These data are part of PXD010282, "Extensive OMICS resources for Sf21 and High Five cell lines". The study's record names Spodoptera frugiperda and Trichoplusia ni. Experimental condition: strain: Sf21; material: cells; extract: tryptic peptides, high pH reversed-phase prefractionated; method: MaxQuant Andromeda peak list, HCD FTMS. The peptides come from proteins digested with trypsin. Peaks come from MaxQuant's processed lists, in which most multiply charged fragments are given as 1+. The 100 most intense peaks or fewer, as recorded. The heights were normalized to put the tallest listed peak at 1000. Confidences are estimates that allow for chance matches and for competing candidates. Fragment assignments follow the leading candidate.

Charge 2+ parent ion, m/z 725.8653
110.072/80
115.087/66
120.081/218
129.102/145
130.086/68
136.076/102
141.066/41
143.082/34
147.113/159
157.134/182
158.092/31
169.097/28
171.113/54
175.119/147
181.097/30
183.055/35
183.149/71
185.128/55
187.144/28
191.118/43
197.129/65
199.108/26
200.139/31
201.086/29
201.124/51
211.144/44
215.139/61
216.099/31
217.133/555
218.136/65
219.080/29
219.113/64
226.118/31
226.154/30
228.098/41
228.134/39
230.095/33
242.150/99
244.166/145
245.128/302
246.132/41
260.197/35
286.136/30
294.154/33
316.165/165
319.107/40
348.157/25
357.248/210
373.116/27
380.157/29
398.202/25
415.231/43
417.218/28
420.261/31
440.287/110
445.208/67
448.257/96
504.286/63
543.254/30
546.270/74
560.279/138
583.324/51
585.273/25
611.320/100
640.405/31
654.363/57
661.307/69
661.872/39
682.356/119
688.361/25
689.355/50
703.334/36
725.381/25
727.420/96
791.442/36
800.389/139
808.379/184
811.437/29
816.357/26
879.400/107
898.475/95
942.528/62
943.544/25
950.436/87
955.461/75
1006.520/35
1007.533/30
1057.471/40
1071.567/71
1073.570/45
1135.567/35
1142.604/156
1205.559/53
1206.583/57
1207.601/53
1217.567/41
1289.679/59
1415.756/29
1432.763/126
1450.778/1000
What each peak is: 147.113 [y1 +K], 260.197 [y2 +L], 357.248 [y3 +P], 504.286 [y4 +M[Oxidation]], 1006.520 [y9], 1135.567 [y10 +E], 245.128 [b2 +PF], 316.165 [b3 +A], 445.208 [b4 +E], 129.102 [y1-H2O], 130.086 [y1-NH3], 440.287 [y4-CH4SO], 640.405 [y6-CH4SO], 942.528 [y9-CH4SO], 1071.567 [y10-CH4SO], 1142.604 [y11-CH4SO], 1289.679 [y12-CH4SO], 816.357 [b8-H2O], 217.133 [a2], 348.157 [FAE internal], 120.081 [immonium F], 218.136 [a2 M+1], 246.132 [b2 M+1]
Best candidate: PFAESQSSIM[Oxidation]PLK, probability 99%
Chemical formula: C64H103N15O21S
Precursor mass error: -0.9 ppm
Intensity explained: 33%
Backbone bonds with an ion: 7 of 12
Observed mass: 1449.716 Da